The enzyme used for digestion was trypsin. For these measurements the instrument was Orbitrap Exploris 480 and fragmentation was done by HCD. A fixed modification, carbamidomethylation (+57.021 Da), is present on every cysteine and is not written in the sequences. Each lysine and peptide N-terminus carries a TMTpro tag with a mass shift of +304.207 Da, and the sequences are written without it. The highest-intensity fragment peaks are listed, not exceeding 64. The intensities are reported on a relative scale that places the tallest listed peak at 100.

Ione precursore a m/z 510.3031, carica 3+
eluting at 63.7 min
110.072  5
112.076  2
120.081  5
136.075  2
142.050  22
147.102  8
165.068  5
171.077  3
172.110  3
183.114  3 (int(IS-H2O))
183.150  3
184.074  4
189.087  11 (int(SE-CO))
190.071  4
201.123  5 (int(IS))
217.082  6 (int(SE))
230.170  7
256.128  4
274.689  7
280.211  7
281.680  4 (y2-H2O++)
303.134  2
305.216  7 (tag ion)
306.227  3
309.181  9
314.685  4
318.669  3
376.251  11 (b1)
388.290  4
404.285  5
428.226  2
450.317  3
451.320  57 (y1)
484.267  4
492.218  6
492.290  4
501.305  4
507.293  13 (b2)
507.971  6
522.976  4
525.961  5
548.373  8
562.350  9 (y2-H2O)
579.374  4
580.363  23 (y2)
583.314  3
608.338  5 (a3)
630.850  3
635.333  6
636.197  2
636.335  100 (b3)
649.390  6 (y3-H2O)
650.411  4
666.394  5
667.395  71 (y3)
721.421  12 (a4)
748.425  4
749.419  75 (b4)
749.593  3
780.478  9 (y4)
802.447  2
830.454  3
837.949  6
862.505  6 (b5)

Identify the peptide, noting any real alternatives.
AMEIISEK, probability 99%

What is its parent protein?
Nebulin (NEB, P20929), residues 1951 to 1958.

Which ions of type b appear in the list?
b1, b2, b3, b4 and b5.